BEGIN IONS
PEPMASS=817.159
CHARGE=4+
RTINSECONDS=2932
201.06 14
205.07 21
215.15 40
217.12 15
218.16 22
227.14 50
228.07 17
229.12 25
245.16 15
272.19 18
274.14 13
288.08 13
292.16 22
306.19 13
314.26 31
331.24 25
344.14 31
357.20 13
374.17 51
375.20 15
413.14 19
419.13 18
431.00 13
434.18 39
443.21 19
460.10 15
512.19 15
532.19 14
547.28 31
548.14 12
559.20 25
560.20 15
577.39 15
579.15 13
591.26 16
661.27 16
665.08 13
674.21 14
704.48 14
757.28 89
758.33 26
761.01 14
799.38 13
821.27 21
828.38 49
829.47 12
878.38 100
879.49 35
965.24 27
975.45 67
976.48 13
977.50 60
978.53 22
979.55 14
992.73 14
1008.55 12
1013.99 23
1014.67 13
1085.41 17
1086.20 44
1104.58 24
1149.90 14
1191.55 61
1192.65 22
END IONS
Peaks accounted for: 218.16 y2, 331.24 y3, 460.10 y4, 559.20 y5, 674.21 y6, 878.38 y8, 977.50 y9, 1085.41 y19²⁺, 1149.90 y20²⁺, 227.14 b2, 374.17 b3, 532.19 b5, 201.06 y2-NH3, 443.21 y4-NH3, 413.14 b4-H2O, 591.26 a6, 821.27 y7 or y21³⁺, 375.20 b3 13C, 879.49 y8 13C, 978.53 y9 13C
Proposed peptides:
- LIM(ox)GTSADYKPFEYKEGDNIVGFDVELAK | 99%
Elemental formula: C148H225N33O48S; Calculated monoisotopic mass: 3264.5900 Da; Explained intensity: 35%; Protein match: Arginine-binding extracellular protein ArtP (artP, P54535); Protein positions: 34-62

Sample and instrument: Sample from Bacillus subtilis subsp. subtilis NCIB 3610 = ATCC 6051 = DSM 10. The sample: strain: NCIB 3610; material: pellicle biofilm cells; time: 28 h. The digesting enzyme was trypsin. Ions fragmented via HCD. Fragment tolerance: 0.5 m/z.